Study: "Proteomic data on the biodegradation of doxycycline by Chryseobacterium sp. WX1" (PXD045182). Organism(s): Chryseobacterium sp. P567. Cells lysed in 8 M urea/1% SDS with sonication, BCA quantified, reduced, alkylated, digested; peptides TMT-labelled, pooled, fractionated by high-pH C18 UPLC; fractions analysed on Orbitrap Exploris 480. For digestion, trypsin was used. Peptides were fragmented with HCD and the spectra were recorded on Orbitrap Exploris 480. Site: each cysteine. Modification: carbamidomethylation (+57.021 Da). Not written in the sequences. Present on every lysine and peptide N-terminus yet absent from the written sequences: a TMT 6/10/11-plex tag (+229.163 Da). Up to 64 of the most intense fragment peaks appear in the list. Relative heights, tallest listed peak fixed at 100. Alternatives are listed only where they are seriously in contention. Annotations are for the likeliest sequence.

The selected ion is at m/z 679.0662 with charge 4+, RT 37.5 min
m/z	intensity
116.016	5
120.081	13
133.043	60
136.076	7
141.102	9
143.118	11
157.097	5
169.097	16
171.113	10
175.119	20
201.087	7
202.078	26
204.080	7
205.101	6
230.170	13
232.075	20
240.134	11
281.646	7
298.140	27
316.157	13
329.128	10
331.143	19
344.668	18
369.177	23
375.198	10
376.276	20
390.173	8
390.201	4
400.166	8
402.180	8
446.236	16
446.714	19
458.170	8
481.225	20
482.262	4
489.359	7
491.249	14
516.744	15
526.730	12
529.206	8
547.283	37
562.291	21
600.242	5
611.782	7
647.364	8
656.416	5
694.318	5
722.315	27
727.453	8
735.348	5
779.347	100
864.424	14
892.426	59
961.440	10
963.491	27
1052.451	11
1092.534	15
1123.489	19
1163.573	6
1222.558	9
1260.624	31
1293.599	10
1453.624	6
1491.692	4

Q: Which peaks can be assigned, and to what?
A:
175.119 → y1 +R
375.198 → y3 +AE
446.236 → y4 +A
547.283 → y5 +T
963.491 → y9
1092.534 → y10 +E
1163.573 → y11 +A
1260.624 → y12 +P
1491.692 → y14 +AC
390.201 → b1 +C
491.249 → b2 +T
562.291 → b3 +A
722.315 → b4 +C
892.426 → b6 +GL
1052.451 → b7 +C
1123.489 → b8 +A
1222.558 → b9 +V
1293.599 → b10 +A
1453.624 → b11 +C
694.318 → a4
864.424 → a6
141.102 → internal PA-28
143.118 → internal GL-28
169.097 → internal PA
171.113 → internal GL
201.087 → internal AE
204.080 → internal AC-28
232.075 → internal AC
298.140 → internal PAE
329.128 → internal ACP
331.143 → internal CGL
369.177 → internal PAEA
400.166 → internal ACPA
402.180 → internal ACGL
458.170 → internal CPAE
482.262 → internal PAEAI
133.043 → imm(C(cam))
230.170 → tag ion

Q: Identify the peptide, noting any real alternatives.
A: CTACGLCAVACPAEAITMTAAER
Match probability: 99%

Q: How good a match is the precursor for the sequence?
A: m/z (calc) = 679.0664; error = -0.3 ppm.